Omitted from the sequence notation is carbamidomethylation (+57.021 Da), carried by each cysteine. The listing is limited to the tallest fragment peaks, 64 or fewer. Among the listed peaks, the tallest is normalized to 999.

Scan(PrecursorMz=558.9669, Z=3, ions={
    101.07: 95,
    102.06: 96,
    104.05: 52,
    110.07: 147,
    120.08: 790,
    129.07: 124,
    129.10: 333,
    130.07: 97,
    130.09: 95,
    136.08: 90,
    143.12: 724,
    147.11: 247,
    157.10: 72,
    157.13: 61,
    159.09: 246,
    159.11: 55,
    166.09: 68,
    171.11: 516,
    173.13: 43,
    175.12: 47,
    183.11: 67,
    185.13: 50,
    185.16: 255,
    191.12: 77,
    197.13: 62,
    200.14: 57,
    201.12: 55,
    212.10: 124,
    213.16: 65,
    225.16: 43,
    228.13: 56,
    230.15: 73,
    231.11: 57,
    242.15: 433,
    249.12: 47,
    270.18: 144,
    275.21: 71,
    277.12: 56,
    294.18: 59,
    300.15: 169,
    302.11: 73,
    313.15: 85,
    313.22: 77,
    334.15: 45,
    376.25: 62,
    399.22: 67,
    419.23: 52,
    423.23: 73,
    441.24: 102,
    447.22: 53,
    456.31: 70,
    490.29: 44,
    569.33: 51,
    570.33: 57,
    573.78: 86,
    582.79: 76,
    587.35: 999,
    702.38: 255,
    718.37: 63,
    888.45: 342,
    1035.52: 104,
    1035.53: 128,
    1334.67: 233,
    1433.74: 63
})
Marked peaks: 147.11 y1+, 275.21 y2+, 376.25 y3+, 490.29 y4+, 587.35 y5+, 294.18 y5++, 702.38 y6+, 888.45 y7+, 1035.53 y8+, 582.79 y9++, 1334.67 y11+, 1433.74 y12+, 129.07 b2+, 242.15 b3+, 129.10 y1-H2O+, 130.09 y1-NH3+, 569.33 y5-H2O+, 573.78 y9-H2O++, 101.07 a2+, 143.12 internal GL-CO, 157.10 internal VG, 171.11 internal GL, 185.16 internal LV-CO, 212.10 internal PN, 213.16 internal LV, 230.15 internal TK, 249.12 internal EF-CO, 270.18 internal GLV, 277.12 internal EF, 300.15 internal GLE, 302.11 internal WD, 313.15 internal PNT, 334.15 internal FW, 399.22 internal VGLE, 441.24 internal PNTK, 447.22 internal GLEF, 102.06 immonium E, 120.08 immonium F, 159.09 immonium W
ID: AGLVGLEFWDPNTKK
ID confidence: very strong, 99%
Also possible: n/a
Modified residues: none
Monoisotopic mass: 1673.8777 Da
Mass error: +0.7 ppm
Bonds covered: 12 of 14
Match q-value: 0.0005
Neutral mass: 1673.879 Da
Stretches of unproven order: A1-G2, G5-L6

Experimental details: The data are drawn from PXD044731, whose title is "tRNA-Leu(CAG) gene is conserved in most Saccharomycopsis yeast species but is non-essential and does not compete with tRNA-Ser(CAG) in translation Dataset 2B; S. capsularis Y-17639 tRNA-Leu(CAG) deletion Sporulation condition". The sample derives from Saccharomycopsis capsularis. Cells scraped from YM agar after 24 days; Preomics iST lysis, LysC/trypsin digestion, optional iST fractionation; C18 nanoLC (60 or 180 min gradient) on Q Exactive, data-dependent top-12 HCD. Sample details: strain: NRRL Y-17639; genotype: tRNA-Leu(CAG) deletion; material: cells; treatment: sporulation condition; medium: YM agar; time: 24 days at 25 °C. Peptides were produced with trypsin as the protease. The instrument in this experiment was Q Exactive. Note that fragments of known charge are reported as if singly charged.